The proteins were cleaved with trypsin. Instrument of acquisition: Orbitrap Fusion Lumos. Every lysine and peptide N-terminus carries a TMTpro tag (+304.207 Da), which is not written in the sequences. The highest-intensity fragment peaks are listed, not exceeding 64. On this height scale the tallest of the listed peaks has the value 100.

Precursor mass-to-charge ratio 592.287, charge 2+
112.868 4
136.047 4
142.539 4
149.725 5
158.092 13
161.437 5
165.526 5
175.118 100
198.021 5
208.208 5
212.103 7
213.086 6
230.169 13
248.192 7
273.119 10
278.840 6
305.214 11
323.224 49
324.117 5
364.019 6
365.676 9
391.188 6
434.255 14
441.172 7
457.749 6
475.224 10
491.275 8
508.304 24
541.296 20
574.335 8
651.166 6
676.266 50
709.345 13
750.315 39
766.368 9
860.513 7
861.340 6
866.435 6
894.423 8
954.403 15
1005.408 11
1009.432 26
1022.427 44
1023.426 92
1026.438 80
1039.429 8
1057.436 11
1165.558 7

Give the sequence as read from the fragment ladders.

Precursor at m/z 592.287 and 2+, hence neutral mass 1182.559 Da.

From the C-terminus, the y series, with water plus one proton (19.018) as its origin:
y1 175.118: +156.100 = R
y? 475.224: +300.106 = possibly H + Y, or N + W
y? 750.315: +275.091 = possibly M(+15.99) + Q
Last y -> MH+ (whole peptide): 433.25 = E with the terminal +304.21

b ions, from the N-terminus, starting at a proton (1.007):
b1 434.255: +433.248 = E with the terminal +304.21
b2 491.275: +57.020 = G
b? 709.345: +218.070 = possibly A + M(+15.99), or M + S
b? 766.368: +57.023 = G
b? 894.423: +128.055 = Q
Subtract the last b ion from the whole peptide (MH+, less water): 271.13 = possibly D + R

Between the cleavages of b 894.423 and y 175.118, by the precursor mass: 115.03 = D

Putting the steps together: EG[218.070]GQDR. This is not a full sequence.

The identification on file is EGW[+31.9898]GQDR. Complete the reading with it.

W[+31.9898] weighs 218.069, for the gap of 218.070.
Peptide mass: 1182.559 Da (calculated).

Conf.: fairly high, 90%
What each peak is:
y1-17 158.092
y1 175.118
y2-17 273.119
cleaved tag 305.214
b1 434.255
y4 475.224
b2 491.275
y5-17 676.266
b3 709.345
y6 750.315
b4 766.368
b5 894.423